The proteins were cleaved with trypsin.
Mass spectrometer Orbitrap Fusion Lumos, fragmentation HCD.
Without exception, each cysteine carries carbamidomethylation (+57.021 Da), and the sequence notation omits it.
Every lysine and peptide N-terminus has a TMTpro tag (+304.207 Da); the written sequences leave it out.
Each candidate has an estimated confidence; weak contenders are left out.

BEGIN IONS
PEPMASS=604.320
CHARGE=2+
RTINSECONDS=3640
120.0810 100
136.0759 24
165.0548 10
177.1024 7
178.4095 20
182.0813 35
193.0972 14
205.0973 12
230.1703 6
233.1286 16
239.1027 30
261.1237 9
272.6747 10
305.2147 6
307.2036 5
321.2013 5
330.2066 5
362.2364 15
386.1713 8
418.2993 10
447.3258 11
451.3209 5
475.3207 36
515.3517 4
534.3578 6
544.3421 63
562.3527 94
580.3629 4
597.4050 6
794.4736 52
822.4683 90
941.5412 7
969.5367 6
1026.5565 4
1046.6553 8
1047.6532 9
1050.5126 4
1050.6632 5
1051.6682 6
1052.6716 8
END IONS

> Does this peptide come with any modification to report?
No, none to report.

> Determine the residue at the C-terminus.
Y = tyrosine.

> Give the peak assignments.
120.0810 is immonium F; 562.3527 is b(3); 822.4683 is b(5); 544.3421 is b(3)-H2O; 794.4736 is a(5); 475.3207 is b(2); 182.0813 is y(1); 239.1027 is y(2); 136.0759 is immonium Y; 233.1286 is int PY-CO; 362.2364 is b(1); 205.0973 is int FG; 447.3258 is a(2); 261.1237 is int PY; 386.1713 is y(3); 941.5412 is a(6); 177.1024 is int FG-CO; 305.2147 is tag ion; 969.5367 is b(6); 534.3578 is a(3); 1026.5565 is b(7)

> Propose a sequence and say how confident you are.
GISPYFGY
Chance of being right: 0.99